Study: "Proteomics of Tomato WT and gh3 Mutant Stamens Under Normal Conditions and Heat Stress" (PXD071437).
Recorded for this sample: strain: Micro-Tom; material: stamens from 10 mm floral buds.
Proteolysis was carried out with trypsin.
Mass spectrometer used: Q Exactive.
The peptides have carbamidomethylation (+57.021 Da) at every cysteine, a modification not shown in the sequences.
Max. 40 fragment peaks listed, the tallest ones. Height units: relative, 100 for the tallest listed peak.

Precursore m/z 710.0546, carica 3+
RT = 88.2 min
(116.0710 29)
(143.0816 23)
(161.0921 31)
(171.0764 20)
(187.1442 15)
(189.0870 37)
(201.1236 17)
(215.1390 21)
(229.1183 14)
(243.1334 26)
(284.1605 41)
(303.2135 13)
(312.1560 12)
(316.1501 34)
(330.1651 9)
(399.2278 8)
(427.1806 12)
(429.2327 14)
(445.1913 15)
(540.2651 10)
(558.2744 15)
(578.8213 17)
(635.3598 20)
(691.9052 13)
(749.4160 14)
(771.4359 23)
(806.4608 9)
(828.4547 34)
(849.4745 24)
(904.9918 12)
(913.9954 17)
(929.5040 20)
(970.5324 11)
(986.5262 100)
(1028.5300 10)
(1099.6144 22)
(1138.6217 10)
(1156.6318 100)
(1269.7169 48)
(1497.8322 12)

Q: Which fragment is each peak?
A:
* 303.2135 = y2 +RK
* 771.4359 = y6
* 828.4547 = y7 +G
* 929.5040 = y8 +T
* 986.5262 = y9 +G
* 1099.6144 = y10 +L
* 1156.6318 = y11 +G
* 578.8213 = y11^2
* 1269.7169 = y12 +L
* 635.3598 = y12^2
* 691.9052 = y13^2 +I
* 1497.8322 = y14 +D
* 749.4160 = y14^2
* 849.4745 = y16^2 +SL
* 913.9954 = y17^2 +E
* 970.5324 = y18^2 +L
* 189.0870 = b2 +ST
* 1138.6217 = y11-H2O
* 904.9918 = y17-H2O^2
* 171.0764 = b2-H2O
* 284.1605 = b3-H2O
* 161.0921 = a2
* 187.1442 = int(TL-CO)
* 201.1236 = int(SL)
* 215.1390 = int(TL)
* 229.1183 = int(LD)
* 243.1334 = int(LE)
* 312.1560 = int(LES-H2O)
* 316.1501 = int(SLD)
* 330.1651 = int(LES)
* 429.2327 = int(SLDI)
* 445.1913 = int(ESLD)

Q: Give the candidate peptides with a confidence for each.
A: STLESLDILGLGTGPEIERK
Confidence in the match: 0.99
Lower-ranked matches: nothing close

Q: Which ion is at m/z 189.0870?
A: The signal at m/z 189.0870 corresponds to b2, namely the first 2 residues (ST), charge 1+.

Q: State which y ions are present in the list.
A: y2, y6, y7, y8, y9, y10, y11, y12, y13, y14, y16, y17 and y18.

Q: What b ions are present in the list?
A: b2.